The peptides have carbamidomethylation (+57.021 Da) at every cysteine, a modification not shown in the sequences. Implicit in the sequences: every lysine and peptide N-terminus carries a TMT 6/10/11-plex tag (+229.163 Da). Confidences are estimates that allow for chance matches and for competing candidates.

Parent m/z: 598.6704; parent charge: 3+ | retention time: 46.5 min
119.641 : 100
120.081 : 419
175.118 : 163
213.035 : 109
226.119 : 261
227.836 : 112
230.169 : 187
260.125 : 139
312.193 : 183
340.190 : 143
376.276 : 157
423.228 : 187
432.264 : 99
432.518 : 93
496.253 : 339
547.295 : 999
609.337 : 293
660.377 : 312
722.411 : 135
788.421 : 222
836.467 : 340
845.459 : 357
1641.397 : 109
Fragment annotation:
175.12: y1+
496.25: y4+
609.34: y5+
722.41: y6+
836.47: y7+
432.26: b2+
547.30: b3+
660.38: b4+
788.42: b5+
845.46: b6+
120.08: imm(F)
230.17: intact tag
Sequences that fit:
  TTN(deam)IQGINLLFSSR (99%)
Modified residues: deamidation on N3
Calculated monoisotopic mass: 1792.9886 Da
Error: +0.4 ppm
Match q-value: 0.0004
Observed mass: 1792.989 Da

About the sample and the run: The biological source of the sample is Homo sapiens. The sample: material: vitreous humor. Proteins were proteolysed with trypsin. The instrument in this experiment was Orbitrap Exploris 480; ions were fragmented by HCD.